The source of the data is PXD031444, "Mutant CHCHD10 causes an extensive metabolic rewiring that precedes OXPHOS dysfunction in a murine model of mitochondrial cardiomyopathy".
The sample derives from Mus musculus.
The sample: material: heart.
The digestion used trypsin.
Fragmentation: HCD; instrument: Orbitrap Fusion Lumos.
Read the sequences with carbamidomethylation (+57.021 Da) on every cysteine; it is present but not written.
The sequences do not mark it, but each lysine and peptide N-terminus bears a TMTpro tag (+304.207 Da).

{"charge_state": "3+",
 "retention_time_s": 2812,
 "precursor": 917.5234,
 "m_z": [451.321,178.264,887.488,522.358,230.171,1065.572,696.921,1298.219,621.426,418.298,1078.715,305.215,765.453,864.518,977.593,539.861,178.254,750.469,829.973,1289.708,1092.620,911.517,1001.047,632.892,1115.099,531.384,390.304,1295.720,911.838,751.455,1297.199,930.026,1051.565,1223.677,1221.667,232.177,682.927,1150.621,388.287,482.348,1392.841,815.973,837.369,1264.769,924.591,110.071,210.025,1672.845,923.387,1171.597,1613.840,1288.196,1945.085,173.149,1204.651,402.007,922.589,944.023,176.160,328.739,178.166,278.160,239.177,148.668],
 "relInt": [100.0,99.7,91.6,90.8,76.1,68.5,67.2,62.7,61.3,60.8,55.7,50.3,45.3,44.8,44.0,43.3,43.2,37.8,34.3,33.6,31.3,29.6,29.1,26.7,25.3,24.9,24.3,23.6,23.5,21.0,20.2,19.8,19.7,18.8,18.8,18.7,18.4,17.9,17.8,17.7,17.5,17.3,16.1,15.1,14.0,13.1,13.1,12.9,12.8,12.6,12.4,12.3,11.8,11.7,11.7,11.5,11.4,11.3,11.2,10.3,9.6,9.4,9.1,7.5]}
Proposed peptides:
1. IIKDGEQHEDLNEVAK [almost certain]
Elemental formula: C102[13C]21H203N25[15N]6O38
Bonds covered: 14 of 15
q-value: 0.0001
Matched peaks: 451.321 -> y1+, 522.358 -> y2+, 621.426 -> y3+, 750.469 -> y4+, 864.518 -> y5+, 977.593 -> y6+, 1092.620 -> y7+, 1221.667 -> y8+, 1672.845 -> y12+, 418.298 -> b1+, 531.384 -> b2+, 482.348 -> b3++, 1078.715 -> b4+, 539.861 -> b4++, 1264.769 -> b6+, 632.892 -> b6++, 1392.841 -> b7+, 696.921 -> b7++, 765.453 -> b8++, 829.973 -> b9++, 887.488 -> b10++, 944.023 -> b11++, 1001.047 -> b12++, 1065.572 -> b13++, 1115.099 -> b14++, 1150.621 -> b15++, 1204.651 -> y8-NH3+, 390.304 -> a1+, 911.517 -> precursor-H2O+++, 911.838 -> precursor-NH3+++, 110.071 -> Imm-H, 305.215 -> intact tag